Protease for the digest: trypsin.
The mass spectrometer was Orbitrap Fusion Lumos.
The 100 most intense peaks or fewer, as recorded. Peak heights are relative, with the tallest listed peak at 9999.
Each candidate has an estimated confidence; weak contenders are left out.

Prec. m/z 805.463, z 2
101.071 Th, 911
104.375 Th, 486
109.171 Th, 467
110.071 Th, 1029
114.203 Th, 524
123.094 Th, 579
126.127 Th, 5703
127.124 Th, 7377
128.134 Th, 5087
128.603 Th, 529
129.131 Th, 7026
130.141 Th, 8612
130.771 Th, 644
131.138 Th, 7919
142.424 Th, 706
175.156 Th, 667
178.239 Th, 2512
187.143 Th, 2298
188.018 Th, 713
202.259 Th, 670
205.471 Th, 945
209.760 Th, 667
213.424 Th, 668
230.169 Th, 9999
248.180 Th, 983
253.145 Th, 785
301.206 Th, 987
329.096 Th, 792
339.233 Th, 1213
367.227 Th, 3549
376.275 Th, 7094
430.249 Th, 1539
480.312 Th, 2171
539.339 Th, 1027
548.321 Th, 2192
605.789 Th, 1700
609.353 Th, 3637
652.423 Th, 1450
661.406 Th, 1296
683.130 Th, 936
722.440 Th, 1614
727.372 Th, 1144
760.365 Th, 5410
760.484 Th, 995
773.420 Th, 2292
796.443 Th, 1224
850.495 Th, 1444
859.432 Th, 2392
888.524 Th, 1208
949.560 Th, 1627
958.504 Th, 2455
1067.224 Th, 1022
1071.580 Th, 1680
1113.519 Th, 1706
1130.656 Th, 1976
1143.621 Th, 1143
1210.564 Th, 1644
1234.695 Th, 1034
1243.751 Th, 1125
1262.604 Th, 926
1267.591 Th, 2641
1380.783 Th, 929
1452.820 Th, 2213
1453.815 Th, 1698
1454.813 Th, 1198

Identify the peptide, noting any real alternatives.
[+229.1629]-AEGASDVVLYK[+229.1629]
Conf.: confident, 99%

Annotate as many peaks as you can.
126.127,reporter
127.124,reporter
128.134,reporter
129.131,reporter
130.141,reporter
131.138,reporter
230.169,whole tag
301.206,b1
376.275,y1
430.249,b2
539.339,y2
652.423,y3
760.365,b6
859.432,b7
958.504,b8
1071.580,b9

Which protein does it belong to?
Phenylalanine--tRNA ligase beta subunit (FARSB, A0ABI7ZA70), residues 54 to 64.